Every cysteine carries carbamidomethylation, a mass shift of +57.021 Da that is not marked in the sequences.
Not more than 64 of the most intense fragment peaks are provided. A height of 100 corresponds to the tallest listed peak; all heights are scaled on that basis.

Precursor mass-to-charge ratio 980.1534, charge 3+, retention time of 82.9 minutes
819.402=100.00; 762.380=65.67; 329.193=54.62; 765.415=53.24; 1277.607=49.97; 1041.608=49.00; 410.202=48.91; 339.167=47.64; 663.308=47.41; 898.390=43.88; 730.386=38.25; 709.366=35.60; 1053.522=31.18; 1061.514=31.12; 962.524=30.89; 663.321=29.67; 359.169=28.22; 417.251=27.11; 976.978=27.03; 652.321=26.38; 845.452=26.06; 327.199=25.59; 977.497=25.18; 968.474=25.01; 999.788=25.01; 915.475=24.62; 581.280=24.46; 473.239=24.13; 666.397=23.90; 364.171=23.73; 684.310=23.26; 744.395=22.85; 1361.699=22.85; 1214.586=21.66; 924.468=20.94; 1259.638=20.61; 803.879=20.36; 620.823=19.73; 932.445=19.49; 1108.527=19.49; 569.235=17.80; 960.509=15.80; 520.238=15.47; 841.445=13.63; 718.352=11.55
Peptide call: GDIHQGPAVLGLAMVAMSEELGVDMEIR
Match confidence: 90%
Mods: none; Calculated monoisotopic mass: 2937.4398 Da; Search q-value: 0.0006; Protein: 26S proteasome non-ATPase regulatory subunit 2 homolog A (RPN1A, Q9SIV2); Position in protein: 628-655; Observed mass: 2937.438 Da
Fragment matches:
417.251,y(3)
663.308,y(5)
762.380,y(6)
819.402,y(7)
410.202,y(7)++
1061.514,y(9)
1277.607,y(11)
730.386,b(15)++
915.475,y(8)-NH3

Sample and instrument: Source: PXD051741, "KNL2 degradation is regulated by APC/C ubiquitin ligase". organism=Arabidopsis thaliana. GS-tagged KNL2 was affinity-purified on IgG magnetic beads from PSB-D cell extracts, separated by SDS-PAGE, and the gel lanes were sliced and digested in-gel with trypsin. Peptides were run on a C18 nanoLC coupled to a maXis plus UHR-QTOF with DDA and CID. Protease for the digest: trypsin. Spectrometer: maXis.